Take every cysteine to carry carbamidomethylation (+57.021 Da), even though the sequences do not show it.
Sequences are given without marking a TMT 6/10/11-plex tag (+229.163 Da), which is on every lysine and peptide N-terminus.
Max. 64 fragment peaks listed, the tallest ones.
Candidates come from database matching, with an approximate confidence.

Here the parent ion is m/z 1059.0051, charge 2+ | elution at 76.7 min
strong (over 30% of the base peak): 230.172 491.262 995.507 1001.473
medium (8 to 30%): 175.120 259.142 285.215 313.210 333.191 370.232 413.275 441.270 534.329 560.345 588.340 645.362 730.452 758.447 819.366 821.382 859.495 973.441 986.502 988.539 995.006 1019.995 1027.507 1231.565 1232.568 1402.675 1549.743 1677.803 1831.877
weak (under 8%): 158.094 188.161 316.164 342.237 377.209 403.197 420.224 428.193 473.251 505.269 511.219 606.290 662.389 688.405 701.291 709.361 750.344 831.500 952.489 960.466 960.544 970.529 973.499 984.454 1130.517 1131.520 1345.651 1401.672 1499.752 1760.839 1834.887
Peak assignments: 158.094 y1-NH3; 175.120 y1; 230.172 intact tag; 259.142 y2-NH3; 316.164 y3-NH3; 333.191 y3; 370.232 b2-CH4SO; 377.209 b1; 403.197 y4-NH3; 420.224 y4; 441.270 b3-CH4SO; 473.251 y5-H2O; 491.262 y5; 505.269 b3; 588.340 b4-CH4SO; 606.290 y6; 645.362 b5-CH4SO; 709.361 b5; 750.344 y8; 758.447 b6-CH4SO; 821.382 y9; 859.495 b7-CH4SO; 988.539 b8-CH4SO; 1001.473 y11-CH4SO; 1130.517 y12-CH4SO; 1131.520 y12-CH4SO isotope; 1231.565 y13-CH4SO; 1232.568 y13-CH4SO isotope; 1401.672 y15-CH4SO
Matches:
- M(+15.99)GAFGLTEPM(+15.99)AGSDASGTR, 0.99
Modifications: oxidation on M1 and oxidation on M10 | Formula: C84[13C]4H142N23[15N]O32S2 | Calculated mass: 2115.9768 Da | Intensity explained: 54% | Species: Desulfitobacterium hafniense | Precursor neutral mass: 2115.996 Da | Order not shown by the fragments: G2-A3, F4-G5, L6-M10, G12-S13, G17-T18

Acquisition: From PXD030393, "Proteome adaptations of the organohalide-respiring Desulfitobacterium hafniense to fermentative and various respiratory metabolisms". The sample was obtained from Desulfitobacterium hafniense DCB-2. The sample: strain: DCB-2; material: cells; extract: OFF-Gel peptide fraction; fraction: 01. The sample was digested using trypsin. MS/MS on Orbitrap Fusion Lumos, fragmentation by HCD.